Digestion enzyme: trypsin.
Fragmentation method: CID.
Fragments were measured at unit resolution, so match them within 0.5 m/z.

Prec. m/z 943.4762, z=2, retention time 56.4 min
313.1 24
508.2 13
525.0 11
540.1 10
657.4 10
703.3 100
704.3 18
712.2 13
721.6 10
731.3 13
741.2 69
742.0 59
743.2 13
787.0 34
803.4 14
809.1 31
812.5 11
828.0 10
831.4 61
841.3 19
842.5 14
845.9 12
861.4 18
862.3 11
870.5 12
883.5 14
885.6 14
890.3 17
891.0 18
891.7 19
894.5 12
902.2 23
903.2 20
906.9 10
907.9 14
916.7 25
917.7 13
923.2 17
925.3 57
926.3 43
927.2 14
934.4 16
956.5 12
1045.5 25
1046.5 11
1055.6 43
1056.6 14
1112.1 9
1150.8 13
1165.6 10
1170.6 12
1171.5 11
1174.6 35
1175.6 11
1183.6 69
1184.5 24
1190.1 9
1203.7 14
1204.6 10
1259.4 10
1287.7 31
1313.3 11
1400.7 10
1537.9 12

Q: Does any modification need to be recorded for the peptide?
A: No.

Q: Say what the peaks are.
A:
703.3,y7
831.4,y8
1045.5,y10
1174.6,y11
1287.7,y12
1400.7,y13
907.9,y17^2
712.2,b7
841.3,b8
956.5,b9
1055.6,b10
1183.6,b11
1537.9,b15
1165.6,b11-H2O
934.4,parent-H2O^2
704.3,y7 isotope
1046.5,y10 isotope
1056.6,b10 isotope
1175.6,y11 isotope
1184.5,b11 isotope

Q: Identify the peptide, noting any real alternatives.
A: AEGEVILEDVQPSAVSSR
Estimated confidence: 99%

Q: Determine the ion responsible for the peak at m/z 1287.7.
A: You are looking at y12 at m/z 1287.7, which corresponds to the last 12 residues (LEDVQPSAVSSR), charge 1+.

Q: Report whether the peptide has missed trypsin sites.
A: Count: 0.

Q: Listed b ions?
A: b7, b8, b9, b10, b11 and b15.